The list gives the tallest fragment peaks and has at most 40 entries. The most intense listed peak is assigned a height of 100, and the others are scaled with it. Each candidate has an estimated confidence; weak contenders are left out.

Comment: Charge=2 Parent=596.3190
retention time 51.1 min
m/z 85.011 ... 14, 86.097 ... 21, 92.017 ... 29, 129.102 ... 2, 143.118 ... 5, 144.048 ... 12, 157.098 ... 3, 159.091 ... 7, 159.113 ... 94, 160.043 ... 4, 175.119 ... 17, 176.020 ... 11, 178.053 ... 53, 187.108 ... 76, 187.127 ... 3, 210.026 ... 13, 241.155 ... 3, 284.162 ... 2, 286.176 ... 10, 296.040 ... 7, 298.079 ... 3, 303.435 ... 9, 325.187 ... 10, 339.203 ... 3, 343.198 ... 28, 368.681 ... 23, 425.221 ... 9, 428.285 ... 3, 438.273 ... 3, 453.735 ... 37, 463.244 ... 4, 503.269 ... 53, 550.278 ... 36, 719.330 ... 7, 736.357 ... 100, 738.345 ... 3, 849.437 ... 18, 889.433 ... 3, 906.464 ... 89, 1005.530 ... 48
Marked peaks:
  175.119 y1 +R
  463.244 y3 +C(+57.02)K
  550.278 y4 +S
  736.357 y5 +W
  368.681 y5++
  849.437 y6 +I
  425.221 y6++
  906.464 y7 +G
  453.735 y7++
  1005.530 y8 +V
  503.269 y8++
  187.108 b2 +SV
  286.176 b3 +V
  343.198 b4 +G
  889.433 b8
  719.330 y5-NH3
  325.187 b4-H2O
  438.273 b5-H2O
  159.113 a2
  129.102 int(VG-CO)
  157.098 int(VG)
  86.097 imm(L/I)
  159.091 imm(W)
Top candidate: SVVGIWSC(+57.02)KR
Probability correct: 99%
Calculated monoisotopic mass: 1190.6230 Da; Mass error: +0.4 ppm; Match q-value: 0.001; Observed mass: 1190.623 Da

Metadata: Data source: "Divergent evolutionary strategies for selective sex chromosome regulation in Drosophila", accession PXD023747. Organism: Drosophila virilis. Sample details: treatment: FLAG-only control pull-down; extract: anti-FLAG affinity purification, on-bead tryptic digest. Digested with trypsin. Measured on Q Exactive HF (HCD).